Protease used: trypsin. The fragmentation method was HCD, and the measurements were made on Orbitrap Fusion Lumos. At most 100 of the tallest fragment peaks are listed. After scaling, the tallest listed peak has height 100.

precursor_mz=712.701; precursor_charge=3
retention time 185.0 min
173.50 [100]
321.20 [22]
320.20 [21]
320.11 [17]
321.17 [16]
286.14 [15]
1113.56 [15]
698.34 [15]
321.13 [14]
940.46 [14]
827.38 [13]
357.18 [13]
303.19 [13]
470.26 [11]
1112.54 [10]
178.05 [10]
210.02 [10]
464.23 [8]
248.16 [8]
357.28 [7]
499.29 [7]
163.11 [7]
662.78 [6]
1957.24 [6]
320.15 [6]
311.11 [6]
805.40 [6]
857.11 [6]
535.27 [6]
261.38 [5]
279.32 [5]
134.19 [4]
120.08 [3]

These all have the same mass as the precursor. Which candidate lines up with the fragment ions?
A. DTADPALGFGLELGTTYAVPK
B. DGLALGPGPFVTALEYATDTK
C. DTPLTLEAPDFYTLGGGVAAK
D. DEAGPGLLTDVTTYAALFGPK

B = DGLALGPGPFVTALEYATDTK. b and y ion matches: 0 for A, 11 for B, 0 for C and 0 for D.

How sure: 0.99
Fragment matches: 120.08 [imm(F)], 248.16 [y2], 286.14 [b3], 357.18 [b4], 464.23 [y4], 470.26 [b5], 535.27 [y5], 698.34 [y6], 805.40 [y15 2+], 827.38 [y7], 940.46 [y8], 1112.54 [y10]